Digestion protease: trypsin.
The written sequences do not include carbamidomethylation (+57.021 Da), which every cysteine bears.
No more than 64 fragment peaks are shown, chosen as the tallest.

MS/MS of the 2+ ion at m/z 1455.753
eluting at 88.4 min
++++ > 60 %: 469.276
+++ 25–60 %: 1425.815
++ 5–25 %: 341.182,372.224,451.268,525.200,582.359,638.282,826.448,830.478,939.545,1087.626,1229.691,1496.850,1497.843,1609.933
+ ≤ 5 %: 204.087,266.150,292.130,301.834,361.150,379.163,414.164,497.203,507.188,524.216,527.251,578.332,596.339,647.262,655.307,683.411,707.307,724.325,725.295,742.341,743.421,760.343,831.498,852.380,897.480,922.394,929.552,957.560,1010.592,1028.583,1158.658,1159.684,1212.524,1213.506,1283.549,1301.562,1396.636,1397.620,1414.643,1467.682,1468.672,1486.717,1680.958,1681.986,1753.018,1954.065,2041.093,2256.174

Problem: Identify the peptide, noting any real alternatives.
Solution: QYSYLSQSSDAALAPVAAGTVFTLPPAGK (very strong, 99%)

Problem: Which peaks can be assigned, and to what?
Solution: int PPA 266.150; b2 292.130; b3-H2O 361.150; y4 372.224; b3 379.163; int YSY 414.164; y5 469.276; b4-H2O 524.216; b4-NH3 525.200; int YSYL 527.251; y6 582.359; b5-NH3 638.282; b5 655.307; y7 683.411; b6-H2O 724.325; b6 742.341; y8 830.478; b7-H2O 852.380; y9 929.552; y11 1087.626; y12 1158.658; b11-H2O 1212.524; b11-NH3 1213.506; y13 1229.691; b12-H2O 1283.549; b12 1301.562; b13-H2O 1396.636; b13-NH3 1397.620; b13 1414.643; y15 1425.815; b14-H2O 1467.682; b14-NH3 1468.672; y16 1496.850; y16 isotope 1497.843; y17 1609.933; y18 1680.958; y21 1954.065; y22 2041.093; y24 2256.174

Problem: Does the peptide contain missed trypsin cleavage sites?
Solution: Zero.

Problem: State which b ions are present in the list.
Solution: b2, b3, b5, b6, b12 and b13.